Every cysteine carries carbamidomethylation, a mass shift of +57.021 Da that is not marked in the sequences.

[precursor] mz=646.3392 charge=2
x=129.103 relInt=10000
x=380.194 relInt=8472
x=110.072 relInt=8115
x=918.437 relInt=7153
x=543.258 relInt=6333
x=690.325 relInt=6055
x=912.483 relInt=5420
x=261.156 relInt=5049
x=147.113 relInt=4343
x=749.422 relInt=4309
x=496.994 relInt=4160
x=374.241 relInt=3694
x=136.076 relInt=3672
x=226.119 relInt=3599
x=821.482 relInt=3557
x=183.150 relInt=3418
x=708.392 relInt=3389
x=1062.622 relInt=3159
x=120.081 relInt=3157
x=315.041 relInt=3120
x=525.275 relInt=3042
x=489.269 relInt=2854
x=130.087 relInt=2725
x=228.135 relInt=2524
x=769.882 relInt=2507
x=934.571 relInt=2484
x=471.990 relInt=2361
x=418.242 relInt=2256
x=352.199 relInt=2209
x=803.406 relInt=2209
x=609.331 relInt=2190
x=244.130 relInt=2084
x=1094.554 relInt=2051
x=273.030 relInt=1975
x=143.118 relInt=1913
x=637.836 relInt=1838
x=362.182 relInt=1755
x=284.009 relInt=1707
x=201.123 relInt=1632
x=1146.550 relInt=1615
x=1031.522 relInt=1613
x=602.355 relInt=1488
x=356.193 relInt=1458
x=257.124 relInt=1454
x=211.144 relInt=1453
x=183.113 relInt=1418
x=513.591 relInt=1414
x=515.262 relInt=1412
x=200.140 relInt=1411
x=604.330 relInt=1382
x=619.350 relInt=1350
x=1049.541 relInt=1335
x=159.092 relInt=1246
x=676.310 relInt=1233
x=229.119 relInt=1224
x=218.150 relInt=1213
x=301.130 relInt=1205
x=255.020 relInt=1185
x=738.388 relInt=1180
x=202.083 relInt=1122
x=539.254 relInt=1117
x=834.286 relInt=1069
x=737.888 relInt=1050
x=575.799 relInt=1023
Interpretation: [Acetyl]-VTHYFIDLNK (99%)
Chemical formula: C61H90N14O17 | Calculated mass: 1290.6608 Da | Precursor error: +2.3 ppm | Matched intensity: 62% | Species: Homo sapiens | Stretches of unproven order: none
Ion assignments:
x=129.103 relInt=10000 ann=y1-H2O
x=380.194 relInt=8472 ann=b3
x=110.072 relInt=8115 ann=immonium H
x=918.437 relInt=7153 ann=b7
x=543.258 relInt=6333 ann=b4
x=690.325 relInt=6055 ann=b5
x=912.483 relInt=5420 ann=y7
x=261.156 relInt=5049 ann=y2
x=147.113 relInt=4343 ann=y1
x=749.422 relInt=4309 ann=y6
x=496.994 relInt=4160 ann=none
x=374.241 relInt=3694 ann=y3
x=136.076 relInt=3672 ann=immonium Y
x=226.119 relInt=3599 ann=none
x=821.482 relInt=3557 ann=none
x=183.150 relInt=3418 ann=none
x=708.392 relInt=3389 ann=none
x=1062.622 relInt=3159 ann=none
x=120.081 relInt=3157 ann=immonium F
x=315.041 relInt=3120 ann=none
x=525.275 relInt=3042 ann=y8^2
x=489.269 relInt=2854 ann=y4
x=130.087 relInt=2725 ann=y1-NH3
x=228.135 relInt=2524 ann=LN internal
x=769.882 relInt=2507 ann=none
x=934.571 relInt=2484 ann=none
x=471.990 relInt=2361 ann=none
x=418.242 relInt=2256 ann=none
x=352.199 relInt=2209 ann=a3
x=803.406 relInt=2209 ann=b6
x=609.331 relInt=2190 ann=none
x=244.130 relInt=2084 ann=y2-NH3
x=1094.554 relInt=2051 ann=none
x=273.030 relInt=1975 ann=none
x=143.118 relInt=1913 ann=none
x=637.836 relInt=1838 ann=none
x=362.182 relInt=1755 ann=b3-H2O
x=284.009 relInt=1707 ann=none
x=201.123 relInt=1632 ann=ID-CO internal
x=1146.550 relInt=1615 ann=none
x=1031.522 relInt=1613 ann=b8
x=602.355 relInt=1488 ann=y5
x=356.193 relInt=1458 ann=none
x=257.124 relInt=1454 ann=none
x=211.144 relInt=1453 ann=none
x=183.113 relInt=1418 ann=none
x=513.591 relInt=1414 ann=none
x=515.262 relInt=1412 ann=a4
x=200.140 relInt=1411 ann=LN-CO internal
x=604.330 relInt=1382 ann=none
x=619.350 relInt=1350 ann=none
x=1049.541 relInt=1335 ann=y8
x=159.092 relInt=1246 ann=none
x=676.310 relInt=1233 ann=none
x=229.119 relInt=1224 ann=ID internal
x=218.150 relInt=1213 ann=none
x=301.130 relInt=1205 ann=HY internal
x=255.020 relInt=1185 ann=none
x=738.388 relInt=1180 ann=none
x=202.083 relInt=1122 ann=none
x=539.254 relInt=1117 ann=YFID internal
x=834.286 relInt=1069 ann=none
x=737.888 relInt=1050 ann=none
x=575.799 relInt=1023 ann=y9^2

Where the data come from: Source species: Homo sapiens. Proteolysis: trypsin. Peptides were fragmented with HCD.